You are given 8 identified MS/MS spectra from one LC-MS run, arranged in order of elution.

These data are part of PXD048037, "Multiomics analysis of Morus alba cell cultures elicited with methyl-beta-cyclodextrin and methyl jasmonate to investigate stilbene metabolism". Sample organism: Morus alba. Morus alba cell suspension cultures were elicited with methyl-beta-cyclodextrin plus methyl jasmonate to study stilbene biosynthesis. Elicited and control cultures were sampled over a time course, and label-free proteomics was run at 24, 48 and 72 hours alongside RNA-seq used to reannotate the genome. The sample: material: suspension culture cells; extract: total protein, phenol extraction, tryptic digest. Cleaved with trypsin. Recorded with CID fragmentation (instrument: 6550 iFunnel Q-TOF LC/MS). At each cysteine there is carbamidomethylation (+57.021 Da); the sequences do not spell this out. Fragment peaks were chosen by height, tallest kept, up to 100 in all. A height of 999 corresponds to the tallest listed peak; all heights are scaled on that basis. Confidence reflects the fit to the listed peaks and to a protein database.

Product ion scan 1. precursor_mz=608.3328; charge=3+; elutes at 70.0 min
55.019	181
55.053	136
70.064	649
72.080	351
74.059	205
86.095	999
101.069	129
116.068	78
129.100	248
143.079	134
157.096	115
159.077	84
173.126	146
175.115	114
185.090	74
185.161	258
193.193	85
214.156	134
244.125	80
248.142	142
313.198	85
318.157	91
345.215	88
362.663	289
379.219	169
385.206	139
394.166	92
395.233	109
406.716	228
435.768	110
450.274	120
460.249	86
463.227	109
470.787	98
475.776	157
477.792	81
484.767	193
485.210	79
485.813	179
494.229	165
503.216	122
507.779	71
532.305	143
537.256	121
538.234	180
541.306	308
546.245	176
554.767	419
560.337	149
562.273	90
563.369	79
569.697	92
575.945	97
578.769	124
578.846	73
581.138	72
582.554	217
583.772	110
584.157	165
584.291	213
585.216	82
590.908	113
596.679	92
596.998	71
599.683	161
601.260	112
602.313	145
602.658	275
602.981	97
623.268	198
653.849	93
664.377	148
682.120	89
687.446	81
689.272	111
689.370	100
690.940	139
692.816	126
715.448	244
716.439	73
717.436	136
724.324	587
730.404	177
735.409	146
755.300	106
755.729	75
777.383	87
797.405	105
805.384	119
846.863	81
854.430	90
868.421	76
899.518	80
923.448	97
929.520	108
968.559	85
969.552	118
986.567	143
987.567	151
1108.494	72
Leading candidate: KIFVGGLPSSLTEDGFR
Match confidence: 90%
Not ruled out: none
Mods: none; Elemental formula: C83H131N21O25; Calculated monoisotopic mass: 1821.9625 Da; Intensity explained: 36%; From protein: DAZ-associated protein 1 (L484_005944, W9QSX8); Stretches of unproven order: K1-L7, P8-S9, D14-R17
Explained peaks:
| m/z | ion |
|---|---|
| 70.06 | immonium P |
| 72.08 | immonium V |
| 74.06 | immonium T |
| 86.10 | immonium L/I |
| 362.66 | y6++ |
| 385.21 | int. LPSS |
| 450.27 | b9++ |
| 494.23 | y4 |
| 546.25 | y10-NH3++ |
| 554.77 | y10++ |
| 602.31 | p-H2O+++ |
| 602.66 | p-NH3+++ |
| 623.27 | y5 |
| 715.45 | b7 |
| 724.32 | y6 |
| 899.52 | b9 |
| 968.56 | b10-H2O |
| 969.55 | b10-NH3 |
| 986.57 | b10 |
| 987.57 | b10 isotope |

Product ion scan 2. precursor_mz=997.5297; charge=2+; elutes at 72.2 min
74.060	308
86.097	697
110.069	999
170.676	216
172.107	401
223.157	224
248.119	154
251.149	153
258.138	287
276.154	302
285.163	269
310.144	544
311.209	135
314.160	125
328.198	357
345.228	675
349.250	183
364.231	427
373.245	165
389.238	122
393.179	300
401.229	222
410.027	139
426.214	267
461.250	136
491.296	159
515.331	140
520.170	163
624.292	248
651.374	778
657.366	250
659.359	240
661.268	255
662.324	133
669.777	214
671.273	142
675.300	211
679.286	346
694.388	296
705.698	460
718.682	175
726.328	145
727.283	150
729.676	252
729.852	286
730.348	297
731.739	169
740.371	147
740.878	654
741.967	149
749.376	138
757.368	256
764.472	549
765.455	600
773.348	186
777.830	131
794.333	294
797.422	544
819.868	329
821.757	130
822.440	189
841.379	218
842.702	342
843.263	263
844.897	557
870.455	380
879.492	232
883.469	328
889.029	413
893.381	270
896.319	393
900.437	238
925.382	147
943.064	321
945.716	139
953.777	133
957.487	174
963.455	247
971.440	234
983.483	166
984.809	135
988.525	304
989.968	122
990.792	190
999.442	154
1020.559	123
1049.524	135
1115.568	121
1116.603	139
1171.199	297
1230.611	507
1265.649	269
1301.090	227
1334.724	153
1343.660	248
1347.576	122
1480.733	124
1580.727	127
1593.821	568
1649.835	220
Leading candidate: SSLLLHIDGTSPIAEDIGR
Match confidence: 99%
Not ruled out: none
Mods: none; Elemental formula: C86H144N24O30; Calculated monoisotopic mass: 1993.0480 Da; Intensity explained: 34%; From protein: mitochondrial processing peptidase (L484_021009, W9QID6); Stretches of unproven order: S1-L4, G9-T10, P12-I13, A14-D16, I17-R19
Explained peaks:
| m/z | ion |
|---|---|
| 74.06 | immonium T |
| 86.10 | immonium L/I |
| 110.07 | immonium H |
| 328.20 | y3-NH3 |
| 345.23 | y3 |
| 364.23 | int. LLH |
| 651.37 | b6 |
| 694.39 | b14-H2O++ |
| 740.88 | y14++ |
| 764.47 | b7 |
| 797.42 | y15++ |
| 870.46 | y8 |
| 879.49 | b8 |
| 957.49 | y9 |
| 988.53 | p-H2O++ |
| 1115.57 | y11 |
| 1230.61 | y12 |
| 1334.72 | b13 |
| 1343.66 | y13 |
| 1480.73 | y14 |
| 1593.82 | y15 |
| 1649.84 | b16 |

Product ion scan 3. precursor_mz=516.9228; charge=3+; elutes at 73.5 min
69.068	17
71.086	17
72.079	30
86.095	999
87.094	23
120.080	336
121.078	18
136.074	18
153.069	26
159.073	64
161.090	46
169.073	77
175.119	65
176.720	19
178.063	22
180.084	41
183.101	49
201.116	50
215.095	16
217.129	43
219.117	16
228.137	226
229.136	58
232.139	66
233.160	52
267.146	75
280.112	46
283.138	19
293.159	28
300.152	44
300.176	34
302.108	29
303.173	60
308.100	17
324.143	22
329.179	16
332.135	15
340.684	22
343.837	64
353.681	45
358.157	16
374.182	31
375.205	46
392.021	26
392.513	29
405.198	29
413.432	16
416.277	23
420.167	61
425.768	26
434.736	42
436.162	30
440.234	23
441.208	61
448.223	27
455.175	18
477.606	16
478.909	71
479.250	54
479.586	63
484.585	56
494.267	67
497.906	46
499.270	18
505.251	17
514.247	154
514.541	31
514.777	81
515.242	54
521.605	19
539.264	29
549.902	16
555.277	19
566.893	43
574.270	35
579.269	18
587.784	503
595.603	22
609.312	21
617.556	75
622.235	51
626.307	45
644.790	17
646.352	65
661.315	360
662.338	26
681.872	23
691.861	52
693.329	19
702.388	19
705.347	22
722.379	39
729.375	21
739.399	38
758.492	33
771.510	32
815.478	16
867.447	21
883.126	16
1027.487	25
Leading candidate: GGIFFCQIWHAGR
Match confidence: 99%
Not ruled out: none
Mods: only the fixed ones; Elemental formula: C72H101N21O16S; Calculated monoisotopic mass: 1547.7456 Da; Intensity explained: 54%; From protein: Putative 12-oxophytodienoate reductase 11 (L484_014301, W9RMC2); Stretches of unproven order: none
Explained peaks:
| m/z | ion |
|---|---|
| 86.10 | immonium L/I |
| 120.08 | immonium F |
| 175.12 | y1 |
| 228.14 | b3 |
| 232.14 | y2 |
| 303.17 | y3 |
| 324.14 | int. WH |
| 375.21 | b4 |
| 436.16 | int. FCQ |
| 440.23 | y4 |
| 455.18 | int. FFC |
| 478.91 | y11+++ |
| 514.25 | y8++ |
| 579.27 | y9-NH3++ |
| 587.78 | y9++ |
| 626.31 | y5 |
| 661.32 | y10++ |
| 722.38 | y6-NH3 |
| 739.40 | y6 |
| 867.45 | y7 |
| 1027.49 | y8 |

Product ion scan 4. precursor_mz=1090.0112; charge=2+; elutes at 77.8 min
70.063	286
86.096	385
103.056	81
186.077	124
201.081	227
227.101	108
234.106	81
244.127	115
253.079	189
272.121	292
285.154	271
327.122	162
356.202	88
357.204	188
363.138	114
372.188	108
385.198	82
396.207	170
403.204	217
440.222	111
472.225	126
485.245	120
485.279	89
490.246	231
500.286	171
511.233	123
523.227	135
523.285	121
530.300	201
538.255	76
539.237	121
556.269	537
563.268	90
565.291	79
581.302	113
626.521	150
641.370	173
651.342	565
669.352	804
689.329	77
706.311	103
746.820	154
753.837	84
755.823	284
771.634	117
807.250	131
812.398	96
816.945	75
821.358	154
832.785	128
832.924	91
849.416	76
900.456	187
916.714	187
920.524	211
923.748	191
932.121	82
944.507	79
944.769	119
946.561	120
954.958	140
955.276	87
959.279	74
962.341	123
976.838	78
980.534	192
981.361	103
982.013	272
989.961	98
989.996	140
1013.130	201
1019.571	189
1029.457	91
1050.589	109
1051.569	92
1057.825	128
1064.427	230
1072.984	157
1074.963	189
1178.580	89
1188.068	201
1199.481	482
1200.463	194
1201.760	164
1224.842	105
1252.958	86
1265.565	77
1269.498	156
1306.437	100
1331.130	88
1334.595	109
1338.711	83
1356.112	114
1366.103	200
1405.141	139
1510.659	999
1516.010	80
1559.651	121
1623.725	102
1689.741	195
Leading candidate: EAALGNIPTIAFCDTDSPMR
Match confidence: 99%
Not ruled out: none
Mods: only the fixed ones; Elemental formula: C92H147N25O32S2; Calculated monoisotopic mass: 2178.0085 Da; Intensity explained: 42%; From protein: Small ribosomal subunit protein uS2 (L484_003583, W9RF52); Stretches of unproven order: E1-A2, G5-N6, P8-I10, T15-D16, P18-R20
Explained peaks:
| m/z | ion |
|---|---|
| 70.06 | immonium P |
| 86.10 | immonium L/I |
| 244.13 | a3 |
| 272.12 | b3 |
| 285.15 | int. LGN |
| 385.20 | b4 |
| 403.20 | y3 |
| 472.23 | y4-H2O |
| 490.25 | y4 |
| 538.26 | b6-H2O |
| 539.24 | b6-NH3 |
| 556.27 | b6 |
| 651.34 | b7-H2O |
| 669.35 | b7 |
| 706.31 | y6 |
| 746.82 | y13-H2O++ |
| 755.82 | y13++ |
| 821.36 | y7 |
| 980.53 | b10 |
| 981.36 | y8 |
| 989.96 | y18++ |
| 1051.57 | b11 |
| 1199.48 | y10 |
| 1510.66 | y13 |
| 1623.73 | y14 |
| 1689.74 | b16 |

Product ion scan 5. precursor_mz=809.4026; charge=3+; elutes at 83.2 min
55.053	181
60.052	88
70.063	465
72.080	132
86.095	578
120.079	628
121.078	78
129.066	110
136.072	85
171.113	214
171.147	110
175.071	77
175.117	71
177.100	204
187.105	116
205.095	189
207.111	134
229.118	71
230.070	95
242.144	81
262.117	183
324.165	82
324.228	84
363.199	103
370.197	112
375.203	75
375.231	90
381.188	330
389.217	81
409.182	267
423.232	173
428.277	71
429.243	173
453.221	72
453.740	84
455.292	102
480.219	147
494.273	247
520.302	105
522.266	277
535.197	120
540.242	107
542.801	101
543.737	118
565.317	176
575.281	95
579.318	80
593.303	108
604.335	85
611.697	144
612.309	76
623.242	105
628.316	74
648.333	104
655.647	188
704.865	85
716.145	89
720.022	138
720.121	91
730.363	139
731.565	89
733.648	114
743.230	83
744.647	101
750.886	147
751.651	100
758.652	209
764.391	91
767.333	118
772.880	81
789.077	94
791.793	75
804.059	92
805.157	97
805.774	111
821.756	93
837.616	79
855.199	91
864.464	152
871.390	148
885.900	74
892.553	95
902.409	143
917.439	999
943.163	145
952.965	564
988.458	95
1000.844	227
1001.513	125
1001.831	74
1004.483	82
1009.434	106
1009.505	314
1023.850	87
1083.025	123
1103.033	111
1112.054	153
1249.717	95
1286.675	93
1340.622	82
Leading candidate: GFGFIAPYDGGEDLFVHQTSIR
Match confidence: 90%
Not ruled out: none
Mods: none; Elemental formula: C112H160N28O33; Calculated monoisotopic mass: 2425.1703 Da; Intensity explained: 36%; From protein: Glycine-rich protein 2b (L484_020155, W9QN36); Stretches of unproven order: G1-F2, P7-L14, F15-H17, Q18-T19, S20-I21
Explained peaks:
| m/z | ion |
|---|---|
| 70.06 | immonium P |
| 72.08 | immonium V |
| 86.10 | immonium L/I |
| 120.08 | immonium F |
| 175.12 | y1 |
| 177.10 | a2 |
| 205.10 | b2 |
| 262.12 | b3 |
| 375.23 | y3 |
| 381.19 | a4 |
| 389.22 | int. GFIA |
| 409.18 | b4 |
| 429.24 | int. FIAP |
| 494.27 | y8++ |
| 522.27 | b5 |
| 593.30 | b6 |
| 604.34 | y5 |
| 917.44 | y16++ |
| 1083.03 | y19++ |
| 1103.03 | y20-NH3++ |

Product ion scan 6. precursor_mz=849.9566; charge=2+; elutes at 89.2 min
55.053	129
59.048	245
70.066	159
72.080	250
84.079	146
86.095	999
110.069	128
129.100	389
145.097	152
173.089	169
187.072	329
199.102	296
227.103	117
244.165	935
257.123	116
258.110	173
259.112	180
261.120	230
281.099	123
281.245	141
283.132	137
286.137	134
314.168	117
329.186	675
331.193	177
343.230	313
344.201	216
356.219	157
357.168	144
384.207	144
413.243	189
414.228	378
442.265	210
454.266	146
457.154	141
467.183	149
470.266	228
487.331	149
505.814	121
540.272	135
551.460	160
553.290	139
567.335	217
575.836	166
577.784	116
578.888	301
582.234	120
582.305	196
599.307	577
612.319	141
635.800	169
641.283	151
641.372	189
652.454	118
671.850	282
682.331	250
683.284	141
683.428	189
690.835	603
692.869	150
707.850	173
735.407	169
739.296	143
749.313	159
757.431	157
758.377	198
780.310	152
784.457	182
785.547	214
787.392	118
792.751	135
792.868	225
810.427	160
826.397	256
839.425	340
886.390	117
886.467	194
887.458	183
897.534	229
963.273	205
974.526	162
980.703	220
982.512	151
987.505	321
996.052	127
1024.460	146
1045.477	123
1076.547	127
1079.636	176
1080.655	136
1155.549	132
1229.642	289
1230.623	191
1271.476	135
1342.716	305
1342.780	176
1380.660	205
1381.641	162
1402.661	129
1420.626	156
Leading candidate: ADAVIEITEWVEVPK
Match confidence: 99%
Not ruled out: none
Mods: none; Elemental formula: C78H123N17O25; Calculated monoisotopic mass: 1697.8876 Da; Intensity explained: 28%; From protein: Heat shock 70 kDa protein 17 (L484_017703, W9SM97); Stretches of unproven order: A1-D2, W10-E12, P14-K15
Explained peaks:
| m/z | ion |
|---|---|
| 70.07 | immonium P |
| 72.08 | immonium V |
| 86.10 | immonium L/I |
| 187.07 | b2 |
| 244.17 | y2 |
| 258.11 | b3 |
| 286.14 | int. DAV |
| 343.23 | y3 |
| 356.22 | int. IEI |
| 442.27 | a5 |
| 454.27 | y4-H2O |
| 470.27 | b5 |
| 599.31 | b6 |
| 757.43 | y6 |
| 886.47 | y7 |
| 987.51 | y8 |
| 1229.64 | y10 |
| 1342.72 | y11 |

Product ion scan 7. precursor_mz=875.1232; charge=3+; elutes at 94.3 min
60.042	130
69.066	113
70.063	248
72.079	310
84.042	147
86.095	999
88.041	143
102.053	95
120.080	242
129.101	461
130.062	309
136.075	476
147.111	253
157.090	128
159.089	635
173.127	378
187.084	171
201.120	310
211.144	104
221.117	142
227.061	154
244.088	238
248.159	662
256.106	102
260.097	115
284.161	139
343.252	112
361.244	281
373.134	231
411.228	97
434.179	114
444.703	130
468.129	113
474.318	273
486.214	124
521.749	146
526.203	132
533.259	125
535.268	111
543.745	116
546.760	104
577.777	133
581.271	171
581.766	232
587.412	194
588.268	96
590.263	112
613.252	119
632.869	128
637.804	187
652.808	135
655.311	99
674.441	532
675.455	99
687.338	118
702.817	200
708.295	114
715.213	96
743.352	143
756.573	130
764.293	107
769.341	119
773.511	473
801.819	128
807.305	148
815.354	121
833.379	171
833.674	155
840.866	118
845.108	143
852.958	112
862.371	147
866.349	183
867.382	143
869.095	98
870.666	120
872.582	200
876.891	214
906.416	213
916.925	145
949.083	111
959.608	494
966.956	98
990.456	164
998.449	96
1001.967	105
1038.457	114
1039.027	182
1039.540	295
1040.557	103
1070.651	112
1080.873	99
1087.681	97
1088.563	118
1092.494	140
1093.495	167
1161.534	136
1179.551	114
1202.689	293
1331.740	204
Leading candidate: SIKPDDSYWSIEDQSVVSILLTK
Match confidence: 99%
Not ruled out: none
Mods: none; Elemental formula: C118H187N27O40; Calculated monoisotopic mass: 2622.3429 Da; Intensity explained: 55%; From protein: CS domain-containing protein (L484_006823, W9RP37); Stretches of unproven order: S1-I2, K3-S7
Explained peaks:
| m/z | ion |
|---|---|
| 70.06 | immonium P |
| 72.08 | immonium V |
| 86.10 | immonium L/I |
| 102.05 | immonium E |
| 129.10 | y1-H2O |
| 136.08 | immonium Y |
| 147.11 | y1 |
| 159.09 | immonium W |
| 173.13 | a2 |
| 201.12 | b2 |
| 248.16 | y2 |
| 361.24 | y3 |
| 373.13 | int. EDQ |
| 444.70 | b8-H2O++ |
| 486.21 | int. IEDQ |
| 546.76 | b9++ |
| 581.27 | b10-H2O++ |
| 581.77 | b10-NH3++ |
| 587.41 | y5 |
| 590.26 | b10++ |
| 637.80 | b11-H2O++ |
| 674.44 | y6 |
| 702.82 | b12-NH3++ |
| 743.35 | b7 |
| 773.51 | y7 |
| 867.38 | b15-H2O++ |
| 872.58 | y8 |
| 906.42 | b8 |
| 916.93 | b16-H2O++ |
| 959.61 | y9 |
| 966.96 | b17-NH3++ |
| 1070.65 | y10-NH3 |
| 1087.68 | y10 |
| 1092.49 | b9 |
| 1093.50 | b9 isotope |
| 1161.53 | b10-H2O |
| 1202.69 | y11 |
| 1331.74 | y12 |

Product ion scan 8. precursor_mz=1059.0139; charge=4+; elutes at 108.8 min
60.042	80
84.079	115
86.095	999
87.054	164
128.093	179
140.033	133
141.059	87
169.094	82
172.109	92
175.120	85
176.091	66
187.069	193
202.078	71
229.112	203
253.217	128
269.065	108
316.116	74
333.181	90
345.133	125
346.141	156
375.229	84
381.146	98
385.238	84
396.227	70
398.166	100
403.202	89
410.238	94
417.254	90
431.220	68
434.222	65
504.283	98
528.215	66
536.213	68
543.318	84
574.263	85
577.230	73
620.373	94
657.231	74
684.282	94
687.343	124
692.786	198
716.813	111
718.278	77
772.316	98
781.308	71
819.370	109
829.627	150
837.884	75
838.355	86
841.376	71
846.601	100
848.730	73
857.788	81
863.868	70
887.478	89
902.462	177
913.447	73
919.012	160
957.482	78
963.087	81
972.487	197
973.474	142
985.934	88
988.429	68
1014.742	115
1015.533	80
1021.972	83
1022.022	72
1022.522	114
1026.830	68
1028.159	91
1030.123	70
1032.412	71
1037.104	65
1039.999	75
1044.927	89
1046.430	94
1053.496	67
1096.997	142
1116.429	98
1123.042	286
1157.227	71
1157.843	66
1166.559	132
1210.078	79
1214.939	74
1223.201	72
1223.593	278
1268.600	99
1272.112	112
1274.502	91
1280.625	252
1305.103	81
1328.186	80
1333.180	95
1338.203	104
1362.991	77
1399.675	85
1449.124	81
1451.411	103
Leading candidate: MDVIDLEDDSIDAEILNSMAVTNEHFQTALGTSNPSALR
Match confidence: 90%
Not ruled out: none
Mods: none; Elemental formula: C178H286N48O67S2; Calculated monoisotopic mass: 4231.9889 Da; Intensity explained: 29%; From protein: Cell division cycle protein 48-like protein (L484_024355, W9RWY6); Stretches of unproven order: M1-V3, I4-D5, E7-D9, S10-L16, M19-A20, T22-L30, G31-N34, P35-L38
Explained peaks:
| m/z | ion |
|---|---|
| 86.10 | immonium L/I |
| 87.05 | immonium N |
| 175.12 | y1 |
| 346.14 | b3 |
| 403.20 | int. MAVT |
| 543.32 | y5 |
| 574.26 | b5 |
| 687.34 | b6 |
| 902.46 | y9 |
| 913.45 | y17-NH3++ |
| 972.49 | y18++ |
| 1022.02 | y19++ |
| 1022.52 | y19++ isotope |
| 1046.43 | b9 |
| 1123.04 | y21++ |
| 1166.56 | y22++ |
| 1223.59 | y23++ |
| 1328.19 | y25-NH3++ |